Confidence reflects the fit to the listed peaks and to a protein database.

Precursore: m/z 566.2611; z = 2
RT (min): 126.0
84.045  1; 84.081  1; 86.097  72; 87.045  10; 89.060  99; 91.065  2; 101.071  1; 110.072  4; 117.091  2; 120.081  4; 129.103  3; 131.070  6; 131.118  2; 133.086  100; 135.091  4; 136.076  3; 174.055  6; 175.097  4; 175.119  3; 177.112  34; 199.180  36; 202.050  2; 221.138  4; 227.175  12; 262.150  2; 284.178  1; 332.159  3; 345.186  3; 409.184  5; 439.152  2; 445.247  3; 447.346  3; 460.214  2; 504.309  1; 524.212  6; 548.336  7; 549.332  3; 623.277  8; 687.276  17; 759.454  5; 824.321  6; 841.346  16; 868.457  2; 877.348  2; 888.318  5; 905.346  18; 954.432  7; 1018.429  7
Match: ILW[+31.9898]YDM[+15.9949]SR [high, 90%]
Modified residues: dioxidation on W3 and oxidation on M6
Theoretical neutral mass: 1130.5066 Da
Precursor error: +0.9 ppm
Intensity explained: 41%
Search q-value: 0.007
Neutral mass: 1130.508 Da
What each peak is: 86.10 is immonium L/I; 136.08 is immonium Y; 175.12 is y1; 199.18 is a2; 227.18 is b2; 262.15 is y2; 345.19 is y3-CH4SO; 409.18 is y3; 445.25 is b3; 460.21 is y4-CH4SO; 524.21 is y4; 623.28 is y5-CH4SO; 687.28 is y5; 841.35 is y6-CH4SO; 888.32 is y6-NH3; 905.35 is y6; 954.43 is y7-CH4SO; 1018.43 is y7

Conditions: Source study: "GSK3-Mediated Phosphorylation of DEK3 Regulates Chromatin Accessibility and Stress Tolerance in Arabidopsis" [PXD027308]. The biological source of the sample is Arabidopsis thaliana. Recorded for this sample: material: seedling nuclei; time: 10 days old; genotype: DEK3 T313D-GFP (phospho-mimic); treatment: GFP immunoprecipitation; extract: anti-GFP pull-down of cross-linked nuclear extract. Proteins were subjected to digestion with trypsin. Setup: Q Exactive, HCD.